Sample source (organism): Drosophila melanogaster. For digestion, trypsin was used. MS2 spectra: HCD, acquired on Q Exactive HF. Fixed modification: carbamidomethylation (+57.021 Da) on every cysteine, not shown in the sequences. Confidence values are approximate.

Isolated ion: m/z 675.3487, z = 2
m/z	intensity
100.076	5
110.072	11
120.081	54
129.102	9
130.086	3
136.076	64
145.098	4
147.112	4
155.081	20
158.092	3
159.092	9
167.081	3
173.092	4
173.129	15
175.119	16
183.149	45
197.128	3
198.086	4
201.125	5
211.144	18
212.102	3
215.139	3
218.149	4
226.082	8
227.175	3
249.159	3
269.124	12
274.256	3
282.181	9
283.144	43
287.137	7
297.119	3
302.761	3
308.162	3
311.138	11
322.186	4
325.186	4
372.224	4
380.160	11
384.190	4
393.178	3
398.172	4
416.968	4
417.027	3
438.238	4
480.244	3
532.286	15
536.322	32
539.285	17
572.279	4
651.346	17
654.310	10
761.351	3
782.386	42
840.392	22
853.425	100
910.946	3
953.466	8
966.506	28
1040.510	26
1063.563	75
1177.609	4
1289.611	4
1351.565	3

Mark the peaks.
175.119 y1+, 322.186 y2+, 536.322 y4+, 651.346 y5+, 782.386 y6+, 853.425 y7+, 966.506 y8+, 1063.563 y9+, 532.286 y9++, 1177.609 y10+, 173.092 b2+, 287.137 b3+, 384.190 b4+, 158.092 y1-NH3+, 155.081 b2-H2O+, 269.124 b3-H2O+, 480.244 b5-NH3+, 145.098 a2+, 183.149 int PI-CO, 197.128 int TI-H2O, 211.144 int PI, 212.102 int NP, 215.139 int TI, 282.181 int PIA, 325.186 int NPI, 120.081 Imm-F

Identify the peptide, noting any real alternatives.
ATNPIAMDTIFR - 99%

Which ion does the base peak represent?
Peak at m/z 853.425, assigned y7+: the last 7 residues (AMDTIFR), charge 1+.

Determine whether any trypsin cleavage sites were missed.
It has none.

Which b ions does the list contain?
b2, b3 and b4.